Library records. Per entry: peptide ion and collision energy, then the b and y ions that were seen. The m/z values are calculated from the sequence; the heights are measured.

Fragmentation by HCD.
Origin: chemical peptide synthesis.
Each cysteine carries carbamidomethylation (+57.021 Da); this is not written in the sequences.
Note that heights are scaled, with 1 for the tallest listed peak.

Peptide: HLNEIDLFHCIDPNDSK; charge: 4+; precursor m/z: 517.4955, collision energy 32
MZ=147.113, int=0.17, label=y1
MZ=175.090, int=0.01, label=y3(2+)
MZ=234.145, int=0.27, label=y2
MZ=251.150, int=0.28, label=b2
MZ=280.637, int=0.13, label=y5(2+)
MZ=338.151, int=0.03, label=y6(2+)
MZ=349.172, int=0.09, label=y3
MZ=365.193, int=0.18, label=b3
MZ=449.212, int=0.01, label=y11(3+)
MZ=463.215, int=0.06, label=y4
MZ=494.236, int=1.00, label=b4
MZ=503.238, int=0.01, label=b12(3+)
MZ=543.238, int=0.23, label=y9(2+)
MZ=560.267, int=0.74, label=y5
MZ=568.263, int=0.01, label=y14(3+)
MZ=607.320, int=0.07, label=b5
MZ=616.772, int=0.13, label=y10(2+)
MZ=640.298, int=0.03, label=b10(2+)
MZ=675.294, int=0.05, label=y6
MZ=696.840, int=0.03, label=b11(2+)
MZ=722.347, int=0.20, label=b6
MZ=730.827, int=0.51, label=y12(2+)
MZ=754.354, int=0.07, label=b12(2+)
MZ=787.369, int=0.08, label=y13(2+)
MZ=788.378, int=0.08, label=y7
MZ=835.431, int=0.03, label=b7
MZ=948.409, int=0.16, label=y8
MZ=1085.468, int=0.04, label=y9

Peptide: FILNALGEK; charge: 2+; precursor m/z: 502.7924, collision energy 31
MZ=147.113, int=0.20, label=y1
MZ=261.160, int=0.28, label=b2
MZ=276.155, int=0.07, label=y2
MZ=333.177, int=0.18, label=y3
MZ=372.716, int=0.10, label=y7(2+)
MZ=374.244, int=0.01, label=b3
MZ=429.258, int=0.01, label=y8(2+)
MZ=446.261, int=0.11, label=y4
MZ=488.287, int=0.01, label=b4
MZ=517.298, int=0.10, label=y5
MZ=559.324, int=0.01, label=b5
MZ=631.341, int=0.23, label=y6
MZ=744.425, int=1.00, label=y7
MZ=857.509, int=0.09, label=y8

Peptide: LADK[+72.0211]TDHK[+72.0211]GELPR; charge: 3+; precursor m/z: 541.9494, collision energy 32
MZ=175.119, int=0.20, label=y1
MZ=185.128, int=0.22, label=b2
MZ=272.172, int=0.15, label=y2
MZ=300.155, int=0.05, label=b3
MZ=301.163, int=0.02, label=b5(2+)
MZ=385.256, int=0.12, label=y3
MZ=386.222, int=0.02, label=y6(2+)
MZ=427.206, int=0.01, label=b7(2+)
MZ=454.751, int=0.09, label=y7(2+)
MZ=512.265, int=0.06, label=y8(2+)
MZ=514.298, int=0.05, label=y4
MZ=562.788, int=0.14, label=y9(2+)
MZ=571.320, int=0.30, label=y5
MZ=662.846, int=0.18, label=y10(2+)
MZ=716.346, int=0.01, label=b6
MZ=720.360, int=1.00, label=y11(2+)
MZ=725.365, int=0.01, label=b12(2+)
MZ=755.878, int=0.87, label=y12(2+)
MZ=771.436, int=0.15, label=y6
MZ=853.405, int=0.01, label=b7
MZ=908.495, int=0.09, label=y7
MZ=1023.522, int=0.09, label=y8
MZ=1053.521, int=0.01, label=b8
MZ=1124.569, int=0.07, label=y9
MZ=1239.585, int=0.01, label=b10

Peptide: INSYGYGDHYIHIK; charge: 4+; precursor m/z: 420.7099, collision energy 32
MZ=147.113, int=0.45, label=y1
MZ=225.139, int=0.01, label=y5(3+)
MZ=228.134, int=0.27, label=b2
MZ=255.674, int=0.01, label=y4(2+)
MZ=260.197, int=0.32, label=y2
MZ=270.826, int=0.02, label=y6(3+)
MZ=309.168, int=0.03, label=y7(3+)
MZ=315.166, int=0.12, label=b3
MZ=328.175, int=0.02, label=y8(3+)
MZ=337.205, int=0.02, label=y5(2+)
MZ=382.529, int=0.04, label=y9(3+)
MZ=397.256, int=0.24, label=y3
MZ=401.537, int=0.01, label=y10(3+)
MZ=405.735, int=0.24, label=y6(2+)
MZ=455.891, int=0.01, label=y11(3+)
MZ=463.248, int=0.08, label=y7(2+)
MZ=478.230, int=0.02, label=b4
MZ=491.759, int=0.65, label=y8(2+)
MZ=504.215, int=0.01, label=b9(2+)
MZ=510.340, int=0.11, label=y4
MZ=511.909, int=0.03, label=b13(3+)
MZ=522.916, int=0.01, label=y13(3+)
MZ=535.251, int=0.04, label=b5
MZ=573.291, int=0.28, label=y9(2+)
MZ=601.801, int=1.00, label=y10(2+)
MZ=673.403, int=0.19, label=y5
MZ=683.333, int=0.21, label=y11(2+)
MZ=726.849, int=0.06, label=y12(2+)
MZ=810.462, int=0.07, label=y6
MZ=925.489, int=0.01, label=y7
MZ=982.510, int=0.09, label=y8
MZ=1145.574, int=0.02, label=y9
MZ=1170.485, int=0.01, label=b10
MZ=1202.595, int=0.01, label=y10

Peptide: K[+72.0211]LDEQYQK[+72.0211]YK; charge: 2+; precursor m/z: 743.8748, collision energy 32
MZ=147.113, int=0.43, label=y1
MZ=310.176, int=0.55, label=y2
MZ=314.207, int=0.48, label=b2
MZ=429.234, int=0.71, label=b3
MZ=489.232, int=0.01, label=b7(2+)
MZ=510.292, int=0.56, label=y3
MZ=558.277, int=0.20, label=b4
MZ=589.290, int=0.02, label=b8(2+)
MZ=638.351, int=0.32, label=y4
MZ=686.336, int=0.02, label=b5
MZ=801.414, int=0.35, label=y5
MZ=849.399, int=0.09, label=b6
MZ=929.473, int=0.32, label=y6
MZ=977.457, int=0.04, label=b7
MZ=1058.515, int=0.24, label=y7
MZ=1173.542, int=1.00, label=y8
MZ=1177.573, int=0.01, label=b8
MZ=1286.626, int=0.22, label=y9

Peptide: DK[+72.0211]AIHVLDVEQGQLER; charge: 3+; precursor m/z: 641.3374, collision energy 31
MZ=175.119, int=0.33, label=y1
MZ=273.156, int=0.03, label=y4(2+)
MZ=301.666, int=0.01, label=y5(2+)
MZ=304.162, int=0.15, label=y2
MZ=316.150, int=0.27, label=b2
MZ=319.169, int=0.16, label=b5(2+)
MZ=365.696, int=0.02, label=y6(2+)
MZ=368.703, int=0.09, label=b6(2+)
MZ=387.187, int=0.18, label=b3
MZ=417.246, int=0.24, label=y3
MZ=425.245, int=0.06, label=b7(2+)
MZ=482.759, int=0.32, label=b8(2+)
MZ=500.271, int=0.18, label=b4
MZ=532.293, int=0.04, label=b9(2+)
MZ=537.265, int=0.01, label=y9(2+)
MZ=545.304, int=0.15, label=y4
MZ=596.814, int=0.01, label=b10(2+)
MZ=602.326, int=1.00, label=y5
MZ=637.330, int=0.26, label=b5
MZ=643.341, int=0.05, label=y11(2+)
MZ=660.843, int=0.03, label=b11(2+)
MZ=689.354, int=0.02, label=b12(2+)
MZ=711.870, int=0.05, label=y12(2+)
MZ=730.384, int=0.62, label=y6
MZ=736.399, int=0.22, label=b6
MZ=768.412, int=0.02, label=y13(2+)
MZ=803.931, int=0.04, label=y14(2+)
MZ=809.925, int=0.01, label=b14(2+)
MZ=849.483, int=0.09, label=b7
MZ=859.427, int=0.33, label=y7
MZ=958.495, int=0.13, label=y8
MZ=964.510, int=0.54, label=b8
MZ=1063.578, int=0.15, label=b9
MZ=1073.522, int=0.11, label=y9
MZ=1186.606, int=0.14, label=y10
MZ=1192.621, int=0.13, label=b10
MZ=1320.679, int=0.01, label=b11

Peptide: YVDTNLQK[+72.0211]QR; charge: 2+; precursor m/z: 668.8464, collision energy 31
MZ=175.119, int=0.29, label=y1
MZ=263.139, int=0.35, label=b2
MZ=303.178, int=0.19, label=y2
MZ=372.722, int=0.01, label=y5(2+)
MZ=378.166, int=0.18, label=b3
MZ=479.214, int=0.03, label=b4
MZ=480.267, int=0.01, label=y7(2+)
MZ=503.294, int=0.27, label=y3
MZ=593.257, int=0.01, label=b5
MZ=631.352, int=0.40, label=y4
MZ=706.341, int=0.03, label=b6
MZ=744.436, int=0.20, label=y5
MZ=834.399, int=0.01, label=b7
MZ=858.479, int=0.29, label=y6
MZ=959.527, int=0.30, label=y7
MZ=1034.515, int=0.01, label=b8
MZ=1074.554, int=1.00, label=y8
MZ=1173.622, int=0.07, label=y9

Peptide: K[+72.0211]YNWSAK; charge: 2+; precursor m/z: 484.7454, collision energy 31
MZ=147.113, int=1.00, label=y1
MZ=218.150, int=0.13, label=y2
MZ=305.182, int=0.37, label=y3
MZ=332.658, int=0.01, label=b4(2+)
MZ=364.187, int=0.15, label=b2
MZ=376.174, int=0.03, label=b5(2+)
MZ=478.230, int=0.17, label=b3
MZ=491.261, int=0.14, label=y4
MZ=605.304, int=0.87, label=y5
MZ=751.341, int=0.01, label=b5
MZ=768.367, int=0.52, label=y6

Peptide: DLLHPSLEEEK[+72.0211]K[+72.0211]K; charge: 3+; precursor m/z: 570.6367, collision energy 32
MZ=147.113, int=0.53, label=y1
MZ=229.118, int=0.62, label=b2
MZ=274.176, int=0.16, label=y3(2+)
MZ=332.177, int=0.10, label=b6(2+)
MZ=338.697, int=0.09, label=y4(2+)
MZ=342.202, int=0.07, label=b3
MZ=347.229, int=1.00, label=y2
MZ=388.719, int=0.03, label=b7(2+)
MZ=403.219, int=0.07, label=y5(2+)
MZ=453.240, int=0.09, label=b8(2+)
MZ=467.740, int=0.03, label=y6(2+)
MZ=479.261, int=0.83, label=b4
MZ=517.761, int=0.03, label=b9(2+)
MZ=547.345, int=0.91, label=y3
MZ=576.314, int=0.07, label=b5
MZ=582.283, int=0.01, label=b10(2+)
MZ=616.324, int=0.16, label=y9(2+)
MZ=663.346, int=0.50, label=b6
MZ=676.388, int=0.76, label=y4
MZ=682.341, int=0.03, label=b11(2+)
MZ=684.854, int=0.09, label=y10(2+)
MZ=741.396, int=0.15, label=y11(2+)
MZ=776.430, int=0.43, label=b7
MZ=782.399, int=0.03, label=b12(2+)
MZ=797.938, int=0.01, label=y12(2+)
MZ=805.430, int=0.93, label=y5
MZ=905.473, int=0.52, label=b8
MZ=934.473, int=0.32, label=y6
MZ=1034.515, int=0.20, label=b9
MZ=1047.557, int=0.01, label=y7
MZ=1134.589, int=0.06, label=y8
MZ=1163.558, int=0.08, label=b10
MZ=1231.642, int=0.60, label=y9
MZ=1363.674, int=0.01, label=b11

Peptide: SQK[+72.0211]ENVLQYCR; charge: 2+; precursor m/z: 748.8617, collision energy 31
MZ=175.119, int=0.63, label=y1
MZ=216.098, int=0.98, label=b2
MZ=416.214, int=1.00, label=b3
MZ=498.213, int=0.08, label=y3
MZ=500.259, int=0.09, label=b8(2+)
MZ=545.257, int=0.21, label=b4
MZ=659.299, int=0.15, label=b5
MZ=661.806, int=0.02, label=b10(2+)
MZ=705.346, int=0.02, label=y10(2+)
MZ=758.368, int=0.32, label=b6
MZ=871.452, int=0.04, label=b7
MZ=952.467, int=0.04, label=y7
MZ=1162.574, int=0.02, label=b9

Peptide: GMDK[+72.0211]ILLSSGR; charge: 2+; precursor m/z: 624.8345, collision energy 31
MZ=175.119, int=0.05, label=y1
MZ=189.069, int=0.15, label=b2
MZ=232.140, int=0.05, label=y2
MZ=304.096, int=0.07, label=b3
MZ=309.152, int=0.01, label=b5(2+)
MZ=319.172, int=0.15, label=y3
MZ=373.232, int=0.01, label=y7(2+)
MZ=406.204, int=0.52, label=y4
MZ=473.290, int=0.02, label=y8(2+)
MZ=504.212, int=0.19, label=b4
MZ=509.268, int=0.01, label=b9(2+)
MZ=519.289, int=0.48, label=y5
MZ=530.803, int=0.01, label=y9(2+)
MZ=596.324, int=0.01, label=y10(2+)
MZ=617.296, int=0.08, label=b5
MZ=632.373, int=1.00, label=y6
MZ=730.380, int=0.04, label=b6
MZ=745.457, int=0.56, label=y7
MZ=843.464, int=0.02, label=b7
MZ=930.496, int=0.01, label=b8
MZ=945.573, int=0.09, label=y8
MZ=1017.529, int=0.01, label=b9
MZ=1060.600, int=0.19, label=y9